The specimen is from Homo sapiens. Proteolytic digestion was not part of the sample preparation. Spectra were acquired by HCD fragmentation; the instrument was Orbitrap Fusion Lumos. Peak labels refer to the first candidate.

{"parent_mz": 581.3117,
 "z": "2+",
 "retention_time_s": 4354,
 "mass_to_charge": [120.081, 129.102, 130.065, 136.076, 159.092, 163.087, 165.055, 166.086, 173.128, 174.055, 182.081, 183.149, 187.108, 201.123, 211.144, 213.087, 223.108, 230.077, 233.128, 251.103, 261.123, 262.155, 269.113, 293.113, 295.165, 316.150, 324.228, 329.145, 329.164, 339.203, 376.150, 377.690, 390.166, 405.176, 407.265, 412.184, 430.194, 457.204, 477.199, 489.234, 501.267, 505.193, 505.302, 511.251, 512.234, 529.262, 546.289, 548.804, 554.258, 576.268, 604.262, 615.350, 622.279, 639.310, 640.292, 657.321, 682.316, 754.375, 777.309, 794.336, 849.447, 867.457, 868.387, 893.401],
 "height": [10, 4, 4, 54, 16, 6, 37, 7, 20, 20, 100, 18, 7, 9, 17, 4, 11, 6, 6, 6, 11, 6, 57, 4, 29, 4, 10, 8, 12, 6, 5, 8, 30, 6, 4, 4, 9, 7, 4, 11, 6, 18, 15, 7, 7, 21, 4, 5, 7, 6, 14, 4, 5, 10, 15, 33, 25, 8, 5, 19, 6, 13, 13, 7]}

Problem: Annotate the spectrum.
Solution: 182.08 is y1 +Y | 295.17 is y2 +L | 505.30 is y4 +PL | 201.12 is b2 +TV | 316.15 is b3 +D | 430.19 is b4 +N | 529.26 is b5 +V | 657.32 is b6 +Q | 754.38 is b7 +P | 867.46 is b8 +L | 412.18 is b4-H2O | 511.25 is b5-H2O | 512.23 is b5-NH3 | 639.31 is b6-H2O | 640.29 is b6-NH3 | 849.45 is b8-H2O | 173.13 is a2 | 501.27 is a5 | 183.15 is int(PL-CO) | 211.14 is int(PL) | 230.08 is int(DN) | 324.23 is int(PLL) | 329.15 is int(VDN) | 339.20 is int(QPL) | 457.20 is int(DNVQ) | 136.08 is imm. Y

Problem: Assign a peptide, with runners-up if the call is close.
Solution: TVDNVQPLLY
Match confidence: near certain

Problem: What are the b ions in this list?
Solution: b2, b3, b4, b5, b6, b7 and b8.